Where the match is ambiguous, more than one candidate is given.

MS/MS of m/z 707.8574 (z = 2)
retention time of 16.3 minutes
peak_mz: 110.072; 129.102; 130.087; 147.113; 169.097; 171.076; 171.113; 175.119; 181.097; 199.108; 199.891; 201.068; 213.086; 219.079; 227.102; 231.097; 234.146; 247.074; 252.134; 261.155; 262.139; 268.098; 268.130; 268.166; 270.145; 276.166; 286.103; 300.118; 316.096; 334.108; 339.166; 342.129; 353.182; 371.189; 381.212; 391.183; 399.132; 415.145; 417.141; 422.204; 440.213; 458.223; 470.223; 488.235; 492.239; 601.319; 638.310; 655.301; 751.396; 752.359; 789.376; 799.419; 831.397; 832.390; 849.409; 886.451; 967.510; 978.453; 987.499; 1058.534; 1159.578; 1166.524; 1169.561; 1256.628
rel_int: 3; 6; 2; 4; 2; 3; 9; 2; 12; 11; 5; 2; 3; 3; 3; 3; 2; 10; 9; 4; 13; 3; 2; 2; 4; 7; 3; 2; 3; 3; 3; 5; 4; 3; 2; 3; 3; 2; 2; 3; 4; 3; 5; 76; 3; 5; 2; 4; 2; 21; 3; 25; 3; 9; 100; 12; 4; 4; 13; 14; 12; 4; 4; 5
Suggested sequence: SAPTATSPTIPEDK
Probability correct: 0.99
Calculated monoisotopic mass: 1413.6987 Da
Intensity explained: 44%
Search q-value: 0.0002
Source protein: Tumor protein D53 homolog isoform X1 (726199, A0A7M7INA3)
Residues: 352-365
Species: Apis mellifera
Peak assignments:
y_4 488.235
y_7 799.419
y_10 1058.534
y_9 987.499
y_2 262.139
y_8 886.451
y_11 1159.578
internal APT-H2O 252.134
y_1-H2O 129.102
y_4-H2O 470.223
internal PED 342.129
y_12 1256.628
y_5 601.319
internal APT 270.145
y_1 147.113
internal PTATS 458.223
internal PTAT 371.189
b_4-H2O 339.166
y_3 391.183
y_1-NH3 130.087
Likely also present: MDSTEPPYSETR (2+), giving y_1 175.119, b_2 247.074, y_2 276.166, b_3 334.108, y_4 492.239, y_5 655.301, y_6 752.359, y_7 849.409, y_8 978.453, y_10 1166.524

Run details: Source species: Apis mellifera. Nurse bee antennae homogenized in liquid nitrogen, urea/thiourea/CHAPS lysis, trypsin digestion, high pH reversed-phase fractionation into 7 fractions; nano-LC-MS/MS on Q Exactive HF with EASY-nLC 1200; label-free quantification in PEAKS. The proteins had been digested by trypsin.